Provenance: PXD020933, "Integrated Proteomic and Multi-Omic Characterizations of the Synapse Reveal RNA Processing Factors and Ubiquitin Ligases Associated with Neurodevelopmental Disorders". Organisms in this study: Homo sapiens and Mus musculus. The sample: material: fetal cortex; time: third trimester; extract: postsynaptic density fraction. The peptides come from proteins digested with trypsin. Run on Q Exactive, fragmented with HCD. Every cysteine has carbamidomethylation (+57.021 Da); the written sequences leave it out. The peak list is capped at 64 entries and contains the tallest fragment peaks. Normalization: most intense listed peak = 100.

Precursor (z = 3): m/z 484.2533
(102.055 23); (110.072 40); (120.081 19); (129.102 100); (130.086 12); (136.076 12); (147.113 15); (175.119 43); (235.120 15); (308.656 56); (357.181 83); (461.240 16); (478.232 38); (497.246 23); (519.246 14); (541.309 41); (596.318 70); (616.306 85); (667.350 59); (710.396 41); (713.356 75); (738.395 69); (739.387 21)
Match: RGPDAVAAPPGGTER
Estimated probability: 99%
PTMs: none | Formula: C60H99N21O21 | Precursor mass error: +3.9 ppm | Share of listed intensity explained: 66% | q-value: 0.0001 | Protein match: Alpha-2A adrenergic receptor (ADRA2A, P08913) | Location: 249-263 | Taxon: Homo sapiens | Neutral mass: 1449.738 Da
What each peak is: 102.055 (immonium E); 175.119 (y1); 308.656 (y6^2+); 357.181 (y7^2+); 497.246 (b5); 519.246 (y5); 596.318 (b6); 616.306 (y6); 667.350 (b7); 710.396 (a8); 713.356 (y7); 738.395 (b8)